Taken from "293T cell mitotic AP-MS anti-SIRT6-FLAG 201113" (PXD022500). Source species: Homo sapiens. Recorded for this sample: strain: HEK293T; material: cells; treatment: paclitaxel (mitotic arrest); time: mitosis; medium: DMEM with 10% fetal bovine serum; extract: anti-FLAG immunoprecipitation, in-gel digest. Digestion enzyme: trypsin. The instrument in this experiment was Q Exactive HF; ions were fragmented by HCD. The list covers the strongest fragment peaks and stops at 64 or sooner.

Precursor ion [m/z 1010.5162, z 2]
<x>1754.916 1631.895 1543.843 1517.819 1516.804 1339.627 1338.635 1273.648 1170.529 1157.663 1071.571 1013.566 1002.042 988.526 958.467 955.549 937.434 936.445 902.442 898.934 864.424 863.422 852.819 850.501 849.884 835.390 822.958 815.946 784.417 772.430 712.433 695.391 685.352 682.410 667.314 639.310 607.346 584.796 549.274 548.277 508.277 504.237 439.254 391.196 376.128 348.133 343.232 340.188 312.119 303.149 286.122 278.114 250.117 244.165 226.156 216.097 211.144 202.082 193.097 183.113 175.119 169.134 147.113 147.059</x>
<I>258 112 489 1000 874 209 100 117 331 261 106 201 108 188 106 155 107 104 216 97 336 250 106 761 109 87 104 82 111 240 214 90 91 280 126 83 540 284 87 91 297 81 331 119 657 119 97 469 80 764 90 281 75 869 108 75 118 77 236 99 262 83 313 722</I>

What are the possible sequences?
#1 SNC(+71.04)KPSTFAYPAPLEVPK: 90%

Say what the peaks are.
| m/z | ion |
|---|---|
| 147.113 | y1+ |
| 202.082 | b2+ |
| 226.156 | y2-H2O+ |
| 244.165 | y2+ |
| 340.188 | internal PLE |
| 343.232 | y3+ |
| 348.133 | a3+ |
| 376.128 | b3+ |
| 439.254 | internal PLEV |
| 504.237 | b9++ |
| 508.277 | internal PAPLE |
| 607.346 | internal PAPLEV |
| 682.410 | y6+ |
| 822.958 | y15++ |
| 850.501 | y8+ |
| 1013.566 | y9+ |
| 1170.529 | b10+ |
| 1516.804 | y14+ |
| 1517.819 | y14+ M+1 |

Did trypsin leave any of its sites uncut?
Count: 0.

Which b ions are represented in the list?
b2, b3, b9 and b10.